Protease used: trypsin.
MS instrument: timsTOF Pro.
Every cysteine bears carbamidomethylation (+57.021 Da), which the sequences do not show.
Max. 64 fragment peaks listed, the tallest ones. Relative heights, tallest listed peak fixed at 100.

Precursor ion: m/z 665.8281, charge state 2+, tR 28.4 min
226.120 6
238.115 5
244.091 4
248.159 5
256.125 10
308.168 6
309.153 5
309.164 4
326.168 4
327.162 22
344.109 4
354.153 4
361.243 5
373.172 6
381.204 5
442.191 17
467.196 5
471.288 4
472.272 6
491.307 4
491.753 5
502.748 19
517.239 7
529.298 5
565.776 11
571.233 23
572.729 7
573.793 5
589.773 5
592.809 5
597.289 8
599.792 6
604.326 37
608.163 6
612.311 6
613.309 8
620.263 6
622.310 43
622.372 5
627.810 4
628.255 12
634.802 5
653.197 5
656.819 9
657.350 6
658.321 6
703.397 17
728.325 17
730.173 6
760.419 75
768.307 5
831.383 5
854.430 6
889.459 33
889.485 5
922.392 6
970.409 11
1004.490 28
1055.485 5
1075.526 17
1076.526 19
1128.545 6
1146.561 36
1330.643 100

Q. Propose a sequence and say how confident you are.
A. SPAADEGVDQITK
Probability: 99%

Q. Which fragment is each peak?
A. b3-H2O = 238.115, internal DQ = 244.091, y2 = 248.159, b3 = 256.125, b4-H2O = 309.153, b4 = 327.162, y3 = 361.243, b5 = 442.191, y4-H2O = 471.288, y4-NH3 = 472.272, y9++ = 502.748, b6 = 571.233, y5 = 604.326, y12-H2O++ = 613.309, y12++ = 622.310, b7 = 628.255, p-H2O++ = 656.819, y6 = 703.397, y7 = 760.419, y8 = 889.459, b10 = 970.409, y9 = 1004.490, y10 = 1075.526, y10 isotope = 1076.526, y11-H2O = 1128.545, y11 = 1146.561, p = 1330.643